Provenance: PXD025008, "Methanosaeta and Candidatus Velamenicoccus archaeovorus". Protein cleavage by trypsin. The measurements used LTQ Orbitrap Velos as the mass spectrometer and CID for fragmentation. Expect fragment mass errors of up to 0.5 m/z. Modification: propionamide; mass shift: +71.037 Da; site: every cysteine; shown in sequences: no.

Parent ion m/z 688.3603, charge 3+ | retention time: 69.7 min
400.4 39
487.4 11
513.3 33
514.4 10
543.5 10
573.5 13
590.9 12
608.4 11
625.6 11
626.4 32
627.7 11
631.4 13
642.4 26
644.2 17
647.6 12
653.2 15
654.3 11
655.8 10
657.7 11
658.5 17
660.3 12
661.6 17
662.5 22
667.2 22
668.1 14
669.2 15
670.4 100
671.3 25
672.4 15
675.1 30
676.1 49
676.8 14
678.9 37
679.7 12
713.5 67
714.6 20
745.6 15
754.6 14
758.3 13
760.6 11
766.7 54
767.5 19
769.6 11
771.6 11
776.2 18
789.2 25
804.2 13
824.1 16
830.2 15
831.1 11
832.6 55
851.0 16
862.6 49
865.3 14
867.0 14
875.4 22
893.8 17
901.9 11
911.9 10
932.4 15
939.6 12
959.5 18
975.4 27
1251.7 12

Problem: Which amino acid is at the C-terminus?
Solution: Lysine, i.e. K.

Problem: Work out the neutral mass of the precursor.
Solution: Mass (neutral) 2062.059 Da, computed as (m/z − 1.00728) × 3.

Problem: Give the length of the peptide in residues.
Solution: Number of residues: 21.

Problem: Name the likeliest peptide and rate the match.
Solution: GGSENSFSVITGDVSILPGVK
Confidence in the match: 0.99

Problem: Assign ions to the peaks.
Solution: 400.4 is y4+, 513.3 is y5+, 626.4 is y6+, 713.5 is y7+, 543.5 is y11++, 766.7 is y15++, 867.0 is y17++, 865.3 is b9+, 676.1 is b14++, 776.2 is b16++, 832.6 is b17++, 608.4 is y6-H2O+, 514.4 is y5+ M+1, 714.6 is y7+ M+1